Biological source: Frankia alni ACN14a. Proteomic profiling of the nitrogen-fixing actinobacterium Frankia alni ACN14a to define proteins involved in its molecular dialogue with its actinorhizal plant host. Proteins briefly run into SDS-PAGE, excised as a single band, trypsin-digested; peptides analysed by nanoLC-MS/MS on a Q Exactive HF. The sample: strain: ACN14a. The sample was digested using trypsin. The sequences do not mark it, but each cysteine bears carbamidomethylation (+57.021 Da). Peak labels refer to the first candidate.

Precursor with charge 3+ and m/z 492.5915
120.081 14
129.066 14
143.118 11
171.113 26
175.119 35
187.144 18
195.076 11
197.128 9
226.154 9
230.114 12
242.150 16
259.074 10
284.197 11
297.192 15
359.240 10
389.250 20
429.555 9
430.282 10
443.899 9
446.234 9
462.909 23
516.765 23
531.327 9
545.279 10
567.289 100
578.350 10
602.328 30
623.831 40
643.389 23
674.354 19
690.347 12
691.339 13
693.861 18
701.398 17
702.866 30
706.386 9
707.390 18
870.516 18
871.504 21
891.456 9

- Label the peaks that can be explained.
  y1: 175.12
y3: 389.25
y6: 690.35
y8++: 516.77
y9++: 567.29
y10++: 623.83
y11++: 674.35
y12++: 702.87
b2: 129.07
b3: 230.11
y12-H2O++: 693.86

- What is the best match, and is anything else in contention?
  AGTLTWRGEDITR
Reliability: 99%
Alternative assignments: -
Likely interfering peptide: IGLVGVNGAGK, charge 2, m/z 492.80; its peaks: b2 171.11, b3 284.20, y5 446.23, y7 602.33, y8 701.40, y10 871.50